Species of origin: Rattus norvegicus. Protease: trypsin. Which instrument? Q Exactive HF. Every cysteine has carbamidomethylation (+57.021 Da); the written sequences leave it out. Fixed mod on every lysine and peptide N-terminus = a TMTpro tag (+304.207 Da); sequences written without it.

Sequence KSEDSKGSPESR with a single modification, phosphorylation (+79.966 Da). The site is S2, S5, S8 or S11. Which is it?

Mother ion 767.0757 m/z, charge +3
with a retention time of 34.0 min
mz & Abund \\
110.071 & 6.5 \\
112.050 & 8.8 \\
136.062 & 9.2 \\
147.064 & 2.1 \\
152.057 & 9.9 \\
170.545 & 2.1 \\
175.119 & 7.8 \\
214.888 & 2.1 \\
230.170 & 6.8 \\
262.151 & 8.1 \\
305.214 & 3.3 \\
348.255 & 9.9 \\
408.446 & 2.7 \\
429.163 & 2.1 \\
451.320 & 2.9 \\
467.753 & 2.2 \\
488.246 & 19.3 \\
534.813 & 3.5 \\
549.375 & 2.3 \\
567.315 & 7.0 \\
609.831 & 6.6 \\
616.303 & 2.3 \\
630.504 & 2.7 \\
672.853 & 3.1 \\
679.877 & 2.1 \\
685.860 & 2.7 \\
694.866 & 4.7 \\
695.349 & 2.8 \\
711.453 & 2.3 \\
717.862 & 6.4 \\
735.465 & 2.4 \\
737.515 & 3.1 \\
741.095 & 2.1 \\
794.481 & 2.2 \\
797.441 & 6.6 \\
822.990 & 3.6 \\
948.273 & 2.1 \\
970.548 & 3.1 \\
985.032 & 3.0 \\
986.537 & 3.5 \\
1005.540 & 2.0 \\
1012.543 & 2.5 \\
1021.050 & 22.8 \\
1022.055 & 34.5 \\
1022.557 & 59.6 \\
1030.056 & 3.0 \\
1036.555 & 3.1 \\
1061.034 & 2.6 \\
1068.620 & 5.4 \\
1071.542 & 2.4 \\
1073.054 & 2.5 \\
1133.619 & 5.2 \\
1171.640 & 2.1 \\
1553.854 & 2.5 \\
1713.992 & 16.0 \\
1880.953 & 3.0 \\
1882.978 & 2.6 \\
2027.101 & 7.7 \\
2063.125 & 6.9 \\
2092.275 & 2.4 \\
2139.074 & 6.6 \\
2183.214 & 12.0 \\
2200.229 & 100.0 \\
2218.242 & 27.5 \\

Compatible with b_6²⁺ at 794.481 and b_7²⁺ at 822.990: S8. Not compatible: S5. Ion(s) y_2 at 262.151 and y_4 at 488.246: match for S8, no match for S11. A fit to b_4²⁺ at 534.813, b_7²⁺ at 822.990 and b_4 at 1068.620 is obtained with S8 and not with S2. The modification is assigned to S8: KSEDSKGS(ph)PESR.

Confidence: 99%
Peak identities: y_4 = 488.246 | b_8-H3PO4 = 1713.992 | y_2 = 262.151 | y_1 = 175.119 | y_8-H3PO4²⁺ = 567.315 | b_4 = 1068.620 | y_8-H3PO4 = 1133.619 | b_7²⁺ = 822.990 | b_4²⁺ = 534.813 | whole tag = 305.214 | b_1 = 737.515 | b_10-H3PO4²⁺ = 970.548 | y_8²⁺ = 616.303 | b_6²⁺ = 794.481